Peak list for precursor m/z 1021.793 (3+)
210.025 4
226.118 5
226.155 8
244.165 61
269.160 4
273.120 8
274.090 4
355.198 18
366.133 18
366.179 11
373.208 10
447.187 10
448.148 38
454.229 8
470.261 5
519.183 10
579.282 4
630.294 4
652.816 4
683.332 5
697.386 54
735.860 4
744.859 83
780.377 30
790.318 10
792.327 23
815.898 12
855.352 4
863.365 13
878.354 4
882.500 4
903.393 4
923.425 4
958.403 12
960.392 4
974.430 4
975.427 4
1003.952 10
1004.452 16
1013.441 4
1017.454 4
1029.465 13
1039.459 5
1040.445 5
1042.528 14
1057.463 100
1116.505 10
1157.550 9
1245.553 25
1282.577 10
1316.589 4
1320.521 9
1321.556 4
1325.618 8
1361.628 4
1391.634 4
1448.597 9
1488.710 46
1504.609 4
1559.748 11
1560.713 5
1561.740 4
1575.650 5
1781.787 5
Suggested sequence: KLYDYC[Carbamidomethyl]DVPQC[Trioxidation]AAPSFDC[Carbamidomethyl]GKPQVEPK, probable
Modified residues: carbamidomethylation on C6, trioxidation on C11 and carbamidomethylation on C18 | Molecular formula: C132H199N33O45S3 | Monoisotopic mass: 3062.3460 Da | Intensity explained: 74% | Bond coverage: 14 of 25 | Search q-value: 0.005 | Protein: Plasminogen (PLG, P00747)
Peak identities: {"b8+": 1057.463, "y13++": 744.859, "y2+": 244.165, "y6+": 697.386, "y13+": 1488.710, "int. PQC[Trioxidation]A": 448.148, "y14++": 780.377, "y3-H2O+": 355.198, "y18++ isotope": 1004.452, "y9+": 1042.528, "a8+": 1029.465, "y15++": 815.898, "b7+": 958.403, "y14+": 1559.748, "int. PQC[Trioxidation]AA": 519.183, "int. PSFD": 447.187, "y3+": 373.208, "b10+": 1282.577, "y18++": 1003.952, "y10+": 1157.550, "int. PQVE": 454.229, "y2-H2O+": 226.155, "b8-H2O+": 1039.459, "b13+": 1575.650, "b8-NH3+": 1040.445, "int. PQ": 226.118, "b5+": 683.332, "y16+": 1781.787, "y13-H2O++": 735.860, "y8+": 882.500, "y23-NH3++": 1321.556, "y11++": 652.816, "y10++": 579.282, "b12+": 1504.609}

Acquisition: Source organism: Homo sapiens. Sample conditions: material: depleted plasma; treatment: adalimumab; clinical group: axial spondyloarthritis, non-responder. For digestion, trypsin was used. Instrument = Q Exactive HF.